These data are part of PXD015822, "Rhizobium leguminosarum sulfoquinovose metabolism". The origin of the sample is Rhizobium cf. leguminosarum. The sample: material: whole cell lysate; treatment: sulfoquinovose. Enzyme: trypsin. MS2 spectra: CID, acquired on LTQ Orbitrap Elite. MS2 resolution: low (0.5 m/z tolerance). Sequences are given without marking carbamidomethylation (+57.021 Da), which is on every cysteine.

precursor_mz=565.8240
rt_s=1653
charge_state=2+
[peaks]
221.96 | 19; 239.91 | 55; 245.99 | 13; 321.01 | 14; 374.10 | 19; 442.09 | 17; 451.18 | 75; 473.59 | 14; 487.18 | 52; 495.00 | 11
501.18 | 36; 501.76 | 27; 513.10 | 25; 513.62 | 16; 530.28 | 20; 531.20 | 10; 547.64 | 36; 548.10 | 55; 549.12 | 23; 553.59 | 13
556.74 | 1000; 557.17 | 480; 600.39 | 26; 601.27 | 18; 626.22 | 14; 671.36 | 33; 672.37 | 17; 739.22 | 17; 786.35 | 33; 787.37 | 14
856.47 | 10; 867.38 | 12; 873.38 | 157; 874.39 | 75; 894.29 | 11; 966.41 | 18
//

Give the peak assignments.
374.10 (y(3)) | 487.18 (y(4)) | 600.39 (y(5)) | 671.36 (y(6)) | 786.35 (y(7)) | 873.38 (y(8)) | 501.18 (y(9)^2) | 239.91 (b(2)-H2O) | 513.10 (b(5)-H2O) | 556.74 (p-H2O^2) | 672.37 (y(6)+i) | 787.37 (y(7)+i) | 874.39 (y(8)+i)

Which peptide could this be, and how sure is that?
EKSDALLQVK
Assignment confidence: almost certain